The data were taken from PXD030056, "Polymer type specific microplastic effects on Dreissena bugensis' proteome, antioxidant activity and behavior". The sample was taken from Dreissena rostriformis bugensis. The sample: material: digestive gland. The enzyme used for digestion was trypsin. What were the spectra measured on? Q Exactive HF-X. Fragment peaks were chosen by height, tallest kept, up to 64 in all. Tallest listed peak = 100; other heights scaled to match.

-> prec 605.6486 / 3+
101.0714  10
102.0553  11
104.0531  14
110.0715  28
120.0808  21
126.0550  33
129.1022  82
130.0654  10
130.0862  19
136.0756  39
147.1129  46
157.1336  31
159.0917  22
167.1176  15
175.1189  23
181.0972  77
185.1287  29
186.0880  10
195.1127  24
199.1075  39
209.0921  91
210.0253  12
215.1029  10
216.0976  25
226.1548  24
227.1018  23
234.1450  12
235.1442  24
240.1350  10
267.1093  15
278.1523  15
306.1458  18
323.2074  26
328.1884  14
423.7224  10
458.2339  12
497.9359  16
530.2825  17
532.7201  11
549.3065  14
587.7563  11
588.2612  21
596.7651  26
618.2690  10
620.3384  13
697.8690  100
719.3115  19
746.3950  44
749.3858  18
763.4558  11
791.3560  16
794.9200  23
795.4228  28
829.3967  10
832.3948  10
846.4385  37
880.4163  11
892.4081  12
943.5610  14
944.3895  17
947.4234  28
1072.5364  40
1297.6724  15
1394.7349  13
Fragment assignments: 147.1129 y1 +K, 620.3384 y5, 749.3858 y6 +E, 846.4385 y7 +P, 423.7224 y7++, 1072.5364 y9 +PE, 1297.6724 y11 +PK, 1394.7349 y12 +P, 697.8690 y12++, 746.3950 y13++ +P, 497.9359 y13+++, 794.9200 y14++ +P, 530.2825 y14+++, 227.1018 b2 +EP, 129.1022 y1-H2O, 130.0862 y1-NH3, 829.3967 y7-NH3, 209.0921 b2-H2O, 306.1458 b3-H2O, 102.0553 a1, 199.1075 a2, 323.2074 internal PPK, 549.3065 internal PPKPE, 159.0917 W immonium, 795.4228 y14++ 13C
Proposed sequence: EPPPPPKPEPEWSTVK, secure, 99%
Formula: C85H127N19O25; Theoretical neutral mass: 1813.9251 Da; Precursor error: -0.6 ppm; Matched intensity: 51%; Residues the ladder does not order: E1-P2, P6-K7, P8-E9, W12-V15